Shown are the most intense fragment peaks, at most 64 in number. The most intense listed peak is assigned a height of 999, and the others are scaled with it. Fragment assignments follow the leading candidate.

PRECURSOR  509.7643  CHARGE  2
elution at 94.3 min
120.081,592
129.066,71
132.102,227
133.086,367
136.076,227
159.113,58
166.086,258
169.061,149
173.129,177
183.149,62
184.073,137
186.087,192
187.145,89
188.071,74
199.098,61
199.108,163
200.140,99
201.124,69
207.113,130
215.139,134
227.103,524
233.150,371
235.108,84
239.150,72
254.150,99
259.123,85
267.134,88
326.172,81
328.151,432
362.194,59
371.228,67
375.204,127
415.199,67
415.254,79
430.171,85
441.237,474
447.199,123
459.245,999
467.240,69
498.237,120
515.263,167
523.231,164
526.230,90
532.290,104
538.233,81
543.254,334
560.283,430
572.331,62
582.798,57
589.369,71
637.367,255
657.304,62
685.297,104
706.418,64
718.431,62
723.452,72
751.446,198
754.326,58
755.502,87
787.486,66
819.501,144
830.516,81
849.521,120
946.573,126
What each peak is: 132.102 -> y1, 233.150 -> y2, 362.194 -> y3, 459.245 -> y4, 572.331 -> y5, 186.087 -> b2, 447.199 -> b4, 560.283 -> b5, 215.139 -> y2-H2O, 441.237 -> y4-H2O, 169.061 -> b2-NH3, 430.171 -> b4-NH3, 543.254 -> b5-NH3, 532.290 -> a5, 199.108 -> internal-PE-CO, 227.103 -> internal-PE, 328.151 -> internal-PET, 375.204 -> internal-FNI, 120.081 -> Imm-F
Best hit: GQFNIPETL
Estimated confidence: 0.99
Mods: none
Precursor mass error: +0.9 ppm
Intensity explained: 53%
Cleavages seen: 6 of 8
Protein: Tribbles homolog 2 (TRIB2, Q92519)
Species: Homo sapiens
Neutral mass: 1017.514 Da
Residues the ladder does not order: G1-Q2, F3-N4

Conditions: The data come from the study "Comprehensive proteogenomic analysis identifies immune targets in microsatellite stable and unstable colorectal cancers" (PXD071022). The biological material was derived from Homo sapiens. Experimental condition: material: primary tumor tissue (colon); clinical group: gastrointestinal stromal tumor; extract: HLA class I peptides (W6/32 immunoprecipitation). Data were acquired on peptides that had not been treated with a protease. Which instrument? Orbitrap Ascend.